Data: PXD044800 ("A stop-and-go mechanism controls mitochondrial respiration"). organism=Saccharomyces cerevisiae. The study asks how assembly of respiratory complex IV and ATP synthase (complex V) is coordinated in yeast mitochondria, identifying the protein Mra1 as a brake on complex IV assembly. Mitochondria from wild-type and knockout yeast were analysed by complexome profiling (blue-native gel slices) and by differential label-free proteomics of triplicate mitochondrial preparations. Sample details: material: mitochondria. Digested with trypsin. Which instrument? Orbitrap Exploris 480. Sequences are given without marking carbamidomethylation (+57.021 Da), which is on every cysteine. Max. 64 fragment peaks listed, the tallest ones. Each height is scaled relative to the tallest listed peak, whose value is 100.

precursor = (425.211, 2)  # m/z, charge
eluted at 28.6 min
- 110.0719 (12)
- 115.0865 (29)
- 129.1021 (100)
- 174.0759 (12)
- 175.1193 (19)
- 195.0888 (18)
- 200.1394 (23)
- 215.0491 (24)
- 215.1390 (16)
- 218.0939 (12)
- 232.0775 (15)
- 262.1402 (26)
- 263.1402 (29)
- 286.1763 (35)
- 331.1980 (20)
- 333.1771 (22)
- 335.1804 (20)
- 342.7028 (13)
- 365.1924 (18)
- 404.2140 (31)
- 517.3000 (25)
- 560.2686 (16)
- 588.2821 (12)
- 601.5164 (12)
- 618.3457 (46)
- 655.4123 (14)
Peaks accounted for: 262.1402 (y2+ +KD) | 333.1771 (y3+ +A) | 404.2140 (y4+ +A) | 517.3000 (y5+ +L) | 618.3457 (y6+ +T) | 232.0775 (b2+ +AC) | 588.2821 (b6+) | 286.1763 (internal TLA)
Plausible peptides: {"ACTLAAKD": "firm"}
Modifications: only the fixed ones; Calculated mass: 848.4062 Da; Matched intensity: 34%; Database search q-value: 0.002; Protein match: Dihydrolipoyllysine-residue succinyltransferase component of 2-oxoglutarate dehydrogenase complex, mitochondrial (KGD2, P19262); Measured neutral mass: 848.407 Da; Specificity: one end was not made by the enzyme; Residues whose order the peaks leave open: A1-C2, K7-D8